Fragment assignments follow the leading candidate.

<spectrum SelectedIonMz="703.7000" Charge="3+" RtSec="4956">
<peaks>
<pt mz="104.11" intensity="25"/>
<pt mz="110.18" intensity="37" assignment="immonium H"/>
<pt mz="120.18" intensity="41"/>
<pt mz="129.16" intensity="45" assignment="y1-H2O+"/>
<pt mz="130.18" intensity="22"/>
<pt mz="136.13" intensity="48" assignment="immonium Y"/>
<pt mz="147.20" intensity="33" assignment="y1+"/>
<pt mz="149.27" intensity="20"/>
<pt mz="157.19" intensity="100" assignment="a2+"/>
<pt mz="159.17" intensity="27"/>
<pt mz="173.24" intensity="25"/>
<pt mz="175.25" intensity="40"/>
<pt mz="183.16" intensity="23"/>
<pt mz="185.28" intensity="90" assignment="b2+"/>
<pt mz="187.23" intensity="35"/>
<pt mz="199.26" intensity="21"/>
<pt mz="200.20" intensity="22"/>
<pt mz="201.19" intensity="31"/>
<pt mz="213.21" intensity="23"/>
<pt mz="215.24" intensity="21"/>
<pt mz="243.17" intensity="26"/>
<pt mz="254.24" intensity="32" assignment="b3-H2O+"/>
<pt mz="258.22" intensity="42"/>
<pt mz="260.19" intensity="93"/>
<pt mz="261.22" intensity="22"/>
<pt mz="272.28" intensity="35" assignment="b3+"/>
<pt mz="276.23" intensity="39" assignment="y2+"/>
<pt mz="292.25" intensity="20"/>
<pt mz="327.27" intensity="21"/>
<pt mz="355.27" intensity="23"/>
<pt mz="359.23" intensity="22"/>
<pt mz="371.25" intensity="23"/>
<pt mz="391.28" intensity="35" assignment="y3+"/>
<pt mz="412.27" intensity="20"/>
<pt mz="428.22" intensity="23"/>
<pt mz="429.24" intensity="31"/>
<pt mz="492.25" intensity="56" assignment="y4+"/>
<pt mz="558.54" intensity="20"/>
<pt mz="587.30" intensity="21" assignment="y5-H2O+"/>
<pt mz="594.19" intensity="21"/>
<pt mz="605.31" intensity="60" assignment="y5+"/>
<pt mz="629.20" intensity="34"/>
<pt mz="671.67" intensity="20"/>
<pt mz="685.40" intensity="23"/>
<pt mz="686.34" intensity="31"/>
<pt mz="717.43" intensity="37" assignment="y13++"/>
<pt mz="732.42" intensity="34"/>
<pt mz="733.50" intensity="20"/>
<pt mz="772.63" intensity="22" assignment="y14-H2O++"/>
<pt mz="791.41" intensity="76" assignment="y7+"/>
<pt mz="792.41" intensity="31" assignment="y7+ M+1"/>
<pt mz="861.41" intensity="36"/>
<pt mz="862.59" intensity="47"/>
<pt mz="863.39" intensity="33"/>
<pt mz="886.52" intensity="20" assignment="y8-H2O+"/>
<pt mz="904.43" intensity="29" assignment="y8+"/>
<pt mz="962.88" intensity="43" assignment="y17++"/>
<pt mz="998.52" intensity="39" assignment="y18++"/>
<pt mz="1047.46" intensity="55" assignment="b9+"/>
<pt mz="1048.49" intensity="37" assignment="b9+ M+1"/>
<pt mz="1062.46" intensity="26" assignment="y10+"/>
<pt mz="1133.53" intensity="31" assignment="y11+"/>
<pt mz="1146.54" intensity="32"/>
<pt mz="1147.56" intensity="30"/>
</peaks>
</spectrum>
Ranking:
1) IASIYQHYASAISVLTDEK (0.99)
Modifications: none; Chemical formula: C95H149N23O31; Theoretical neutral mass: 2108.0790 Da; Residues whose order the peaks leave open: I4-Q6, H7-Y8, S10-A11, S13-V14

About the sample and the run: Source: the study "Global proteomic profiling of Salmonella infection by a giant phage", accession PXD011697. This sample is of Salmonella phage SPN3US origin. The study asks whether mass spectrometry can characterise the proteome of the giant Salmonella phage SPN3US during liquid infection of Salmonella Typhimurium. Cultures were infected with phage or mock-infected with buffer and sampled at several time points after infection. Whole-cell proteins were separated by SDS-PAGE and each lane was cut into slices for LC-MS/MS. Experimental condition: material: cells; medium: M9CA medium with glucose. Peptides were produced with trypsin as the protease. Spectra from Orbitrap Fusion Lumos. MS2 resolution: low (0.5 m/z tolerance).